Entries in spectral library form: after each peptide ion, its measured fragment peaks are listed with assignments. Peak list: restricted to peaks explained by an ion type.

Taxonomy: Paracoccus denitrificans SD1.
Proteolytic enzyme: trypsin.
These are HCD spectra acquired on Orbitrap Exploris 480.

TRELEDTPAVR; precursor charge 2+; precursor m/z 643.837
  112.087	4 immonium R-NH3
  158.092	7 y1-NH3
  175.119	54 y1
  241.130	20 b2-NH3
  257.160	8 y2-NH3
  258.156	8 b2
  370.172	11 b3-NH3
  387.199	6 b3
  425.251	6 y4-NH3
  442.277	11 y4
  543.324	100 y5
  584.802	2 y10-NH3²⁺
  593.315	2 y10²⁺
  629.323	7 b5
  634.832	13 prec-H2O²⁺
  635.330	14 prec-NH3²⁺
  658.352	11 y6
  744.351	89 b6
  787.393	6 y7
  845.400	12 b7
  900.475	15 y8
  1011.503	4 y9-H2O
  1013.496	13 b9
  1029.523	20 y9
  1084.562	10 a10
  1112.559	13 b10
How sure: 99%

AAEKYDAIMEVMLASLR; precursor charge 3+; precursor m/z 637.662
  175.119	22 y1
  375.235	26 y3
  446.272	73 y4
  559.356	93 y5
  561.761	15 b10²⁺
  690.396	100 y6
  749.346	42 b7
  789.464	47 y7
  862.430	76 b8
  918.506	36 y8
  993.469	20 b9
  1049.547	18 y9
  1122.512	35 b10
How sure: 99%

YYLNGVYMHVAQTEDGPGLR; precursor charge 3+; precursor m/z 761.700
  175.119	5 y1
  271.140	7 internal-NGV
  285.155	4 internal-LNG
  299.139	100 a2
  327.134	44 b2
  432.169	5 internal-YMH
  440.217	4 b3
  499.299	40 y5
  531.240	4 internal-VYMH
  614.324	8 y6
  640.323	14 y12²⁺
  705.843	5 y13²⁺
  743.370	6 y7
  787.376	16 y14²⁺
  844.415	13 y8
  865.419	14 y16²⁺
  913.928	6 y17-NH3²⁺
  922.441	26 y17²⁺
  970.472	8 y18-NH3²⁺
  972.473	11 y9
  978.983	33 y18²⁺
  1043.511	49 y10
  1060.519	7 y19²⁺
  1142.579	22 y11
  1279.640	18 y12
  1410.683	8 y13
  1573.743	8 y14
How sure: 99%

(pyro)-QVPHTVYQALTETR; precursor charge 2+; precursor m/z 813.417
  136.076	23 immonium Y
  175.119	25 y1
  207.125	27 internal-PH-CO
  235.119	68 internal-PH
  276.166	37 y2
  336.165	10 internal-PHT
  417.224	37 a4
  445.218	42 b4
  506.258	16 y4
  518.272	9 a5
  528.255	21 b5-H2O
  546.267	42 b5
  617.343	12 a6
  619.339	11 y5
  627.323	24 b6-H2O
  645.339	23 b6
  659.839	10 y11²⁺
  660.338	12 y11²⁺ M+1
  690.379	24 y6
  699.361	37 y12-H2O²⁺
  708.366	65 y12²⁺
  804.412	49 prec-H2O²⁺
  804.913	56 prec-NH3²⁺
  808.394	13 b7
  818.436	27 y7
  981.501	100 y8
  1080.569	57 y9
  1163.607	12 y10-H2O
  1181.618	83 y10
  1318.680	18 y11
How sure: 99%

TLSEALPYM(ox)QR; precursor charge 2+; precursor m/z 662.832
  101.071	9 immonium Q
  175.119	17 y1
  187.144	83 a2
  215.139	32 b2
  288.119	34 internal-SEA
  401.204	9 internal-LSEA
  445.241	12 internal-ALPY
  484.241	14 b5-H2O
  502.252	10 b5
  646.330	50 y5-CH4SO
  710.328	100 y5
  759.409	13 y6-CH4SO
  823.414	20 y6
  830.452	10 y7-CH4SO
  894.447	17 y7
  1046.525	28 y9-CH4SO
  1110.523	28 y9
How sure: 99%